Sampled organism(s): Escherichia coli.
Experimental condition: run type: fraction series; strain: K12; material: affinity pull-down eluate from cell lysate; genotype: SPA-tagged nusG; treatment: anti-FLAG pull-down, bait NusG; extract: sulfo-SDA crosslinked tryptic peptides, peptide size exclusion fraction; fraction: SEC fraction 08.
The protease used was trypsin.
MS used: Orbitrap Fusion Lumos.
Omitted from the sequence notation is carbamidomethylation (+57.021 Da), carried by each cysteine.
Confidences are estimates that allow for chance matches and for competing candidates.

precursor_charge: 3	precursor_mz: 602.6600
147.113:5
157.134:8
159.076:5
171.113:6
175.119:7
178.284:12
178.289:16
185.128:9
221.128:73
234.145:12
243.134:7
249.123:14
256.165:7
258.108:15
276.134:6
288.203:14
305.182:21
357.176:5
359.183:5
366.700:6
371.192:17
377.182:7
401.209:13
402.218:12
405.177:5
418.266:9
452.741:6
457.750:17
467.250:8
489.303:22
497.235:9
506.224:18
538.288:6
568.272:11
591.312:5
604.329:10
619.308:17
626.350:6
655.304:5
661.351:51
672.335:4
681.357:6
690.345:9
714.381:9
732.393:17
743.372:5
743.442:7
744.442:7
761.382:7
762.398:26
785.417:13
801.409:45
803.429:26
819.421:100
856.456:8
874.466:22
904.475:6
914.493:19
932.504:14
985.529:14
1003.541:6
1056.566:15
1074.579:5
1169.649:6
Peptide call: TFQEILAALGTGDALASK - 99%
Chemical formula: C80H132N20O27 | Calculated mass: 1804.9571 Da | Source protein: Chaperedoxin (cnoX, P77395) | Organism: Escherichia coli | Precursor neutral mass: 1804.958 Da | Residues the ladder does not order: T1-F2
Interpreted peaks: 147.11 [y(1)], 157.13 [internal LA-28], 159.08 [internal GT], 171.11 [internal LG], 185.13 [internal LA], 221.13 [a(2)], 234.15 [y(2)], 243.13 [internal EI], 249.12 [b(2)], 256.17 [internal LAA], 258.11 [internal QE], 276.13 [internal FQ], 305.18 [y(3)], 357.18 [internal GDAL], 371.19 [internal QEI], 377.18 [b(3)], 401.21 [y(9)-18^2+], 405.18 [internal FQE], 418.27 [y(4)], 457.75 [y(10)-18^2+], 489.30 [y(5)], 506.22 [b(4)], 591.31 [a(5)], 604.33 [y(6)], 619.31 [b(5)], 661.35 [y(7)], 714.38 [b(6)-18], 732.39 [b(6)], 762.40 [y(8)], 785.42 [b(7)-18], 801.41 [y(9)-18], 803.43 [b(7)], 819.42 [y(9)], 856.46 [b(8)-18], 874.47 [b(8)], 914.49 [y(10)-18], 932.50 [y(10)], 985.53 [y(11)-18], 1003.54 [y(11)], 1056.57 [y(12)-18], 1074.58 [y(12)], 1169.65 [y(13)-18]